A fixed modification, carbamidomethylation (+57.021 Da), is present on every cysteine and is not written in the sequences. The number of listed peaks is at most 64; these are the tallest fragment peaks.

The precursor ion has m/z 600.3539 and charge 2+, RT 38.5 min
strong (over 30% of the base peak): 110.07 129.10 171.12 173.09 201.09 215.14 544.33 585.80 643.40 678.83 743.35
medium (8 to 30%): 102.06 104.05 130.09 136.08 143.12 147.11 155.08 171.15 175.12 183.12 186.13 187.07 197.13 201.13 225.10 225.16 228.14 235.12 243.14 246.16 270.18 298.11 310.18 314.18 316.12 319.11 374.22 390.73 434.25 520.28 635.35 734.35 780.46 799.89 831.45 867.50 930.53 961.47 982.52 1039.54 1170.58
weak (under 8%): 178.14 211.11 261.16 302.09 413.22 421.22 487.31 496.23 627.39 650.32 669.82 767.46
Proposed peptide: VAVVGM[Oxidation]GPIVNK 90%
Mods: oxidation on M6
Calculated mass: 1198.6744 Da
Precursor error: +15.7 ppm
Share of listed intensity explained: 16%
Cleavages seen: 6 of 11
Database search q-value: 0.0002
Protein match: Phosphate-binding protein (pstS, A0A1D2LUP7)
Location: 113-124
Neutral mass: 1198.693 Da
Residues whose order the peaks leave open: V1-A2, G5-M6, G7-V10
Annotated peaks:
129.10,y1-H2O
171.12,b2
831.45,y8
270.18,b3
147.11,y1
930.53,y9
143.12,a2
130.09,y1-NH3
104.05,immonium M
627.39,y6
767.46,y8-CH4SO
261.16,y2
Probable co-eluting peptide: AEIEGEMGDSHVGLQAR (3+, m/z 600.29): y1 175.12, b2 201.09, y2 246.16, b3 314.18, y3 374.22, y4 487.31, y5 544.33, y6 643.40, y7 780.46, y8 867.50, y9 982.52, y10 1039.54, y11 1170.58

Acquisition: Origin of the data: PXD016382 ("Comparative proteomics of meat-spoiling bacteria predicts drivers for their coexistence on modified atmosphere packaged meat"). Proteins were cut into peptides with trypsin. MS instrument: Q Exactive HF-X | fragmentation: HCD.